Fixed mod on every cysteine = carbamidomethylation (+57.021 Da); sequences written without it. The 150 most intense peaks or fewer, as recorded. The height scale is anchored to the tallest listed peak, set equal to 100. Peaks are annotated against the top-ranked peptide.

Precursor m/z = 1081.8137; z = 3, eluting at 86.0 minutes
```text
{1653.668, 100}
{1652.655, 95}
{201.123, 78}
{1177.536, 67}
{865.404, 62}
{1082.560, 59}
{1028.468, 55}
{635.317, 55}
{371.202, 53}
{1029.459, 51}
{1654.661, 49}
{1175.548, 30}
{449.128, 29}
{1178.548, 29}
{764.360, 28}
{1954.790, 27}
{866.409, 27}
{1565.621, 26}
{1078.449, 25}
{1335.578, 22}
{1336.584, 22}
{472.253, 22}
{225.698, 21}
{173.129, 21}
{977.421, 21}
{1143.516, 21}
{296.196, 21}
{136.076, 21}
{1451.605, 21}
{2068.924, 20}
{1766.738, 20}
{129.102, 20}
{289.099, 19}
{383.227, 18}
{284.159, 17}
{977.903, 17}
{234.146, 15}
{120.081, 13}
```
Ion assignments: 234.146: y(2) +SK | 371.202: y(3) +H | 472.253: y(4) +T | 635.317: y(5) +Y | 764.360: y(6) +E | 865.404: y(7) +T | 1028.468: y(8) +Y | 1175.548: y(9) +F | 1335.578: y(10) +C | 1565.621: y(12) +DD | 1652.655: y(13) +S | 977.421: y(16)(2+) +STI | 201.123: b(2) +IS | 1078.449: b(9) | 1177.536: b(10) +V | 2068.924: b(18) | 129.102: y(1)-18 | 296.196: b(3)-18 | 383.227: b(4)-18 | 173.129: a(2) | 289.099: int QC | 449.128: int QCC | 120.081: imm(F) | 136.076: imm(Y) | 866.409: y(7) 13C | 1178.548: b(10) 13C | 1336.584: y(10) 13C | 1653.668: y(13) 13C | 1654.661: y(13) 13C2
Peptide candidates:
1. ISLSTQCCQVLSTISDDCFYTEYTHSK (confidence 99%)
Elemental formula: C137H211N35O50S3; Calculated mass: 3242.4206 Da; Protein: Prolamin-like domain-containing protein (A0A3Q7GA93); Taxon: Solanum lycopersicum; Stretches of unproven order: I1-S2, L3-Q9, S12-I14, S26-K27

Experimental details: Species of origin: Solanum lycopersicum. Experimental condition: strain: Micro-Tom; material: stamens from 10 mm floral buds. The peptides come from proteins digested with trypsin. Instrument used: Q Exactive.